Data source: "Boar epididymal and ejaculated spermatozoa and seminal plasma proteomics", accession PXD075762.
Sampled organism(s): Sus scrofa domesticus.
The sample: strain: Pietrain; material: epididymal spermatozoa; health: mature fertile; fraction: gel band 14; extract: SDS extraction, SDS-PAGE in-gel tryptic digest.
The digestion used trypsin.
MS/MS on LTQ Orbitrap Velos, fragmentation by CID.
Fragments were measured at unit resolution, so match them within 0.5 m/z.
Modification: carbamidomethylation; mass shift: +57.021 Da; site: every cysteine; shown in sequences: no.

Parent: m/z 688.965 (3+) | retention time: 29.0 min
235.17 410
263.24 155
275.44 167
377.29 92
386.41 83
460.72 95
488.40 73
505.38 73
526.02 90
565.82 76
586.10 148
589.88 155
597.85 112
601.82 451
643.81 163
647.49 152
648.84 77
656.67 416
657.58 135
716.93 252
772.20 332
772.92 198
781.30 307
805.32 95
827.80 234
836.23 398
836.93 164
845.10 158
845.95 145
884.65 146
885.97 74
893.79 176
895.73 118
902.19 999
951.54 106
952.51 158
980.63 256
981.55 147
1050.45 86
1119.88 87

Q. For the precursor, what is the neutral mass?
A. Taking the proton mass 1.00728 off the m/z and then multiplying by 3 gives 2063.873 Da.

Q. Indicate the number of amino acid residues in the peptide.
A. It contains 17 residues.

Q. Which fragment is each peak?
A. 275.44 -> y2+ +KK; 805.32 -> y7+; 460.72 -> y8++ +D; 586.10 -> y10++ +SY; 716.93 -> y12++ +M[+15.9949]D; 781.30 -> y13++ +Q; 845.10 -> y14++ +Q; 902.19 -> y15++ +N; 601.82 -> y15+++; 263.24 -> b2+ +DF; 377.29 -> b3+ +N; 505.38 -> b4+ +Q; 386.41 -> y3-H2O+; 836.23 -> y14-H2O++; 488.40 -> b4-NH3+; 235.17 -> a2+

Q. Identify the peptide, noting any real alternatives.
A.
#1 DFNQQM[+15.9949]DSYDNTSVEKK (99%)

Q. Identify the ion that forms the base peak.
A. Peak at m/z 902.19, assigned y15++: the last 15 residues (NQQMDSYDNTSVEKK), charge 2+.

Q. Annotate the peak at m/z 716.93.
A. m/z 716.93 is due to y12++, that is, the last 12 residues (MDSYDNTSVEKK), charge 2+.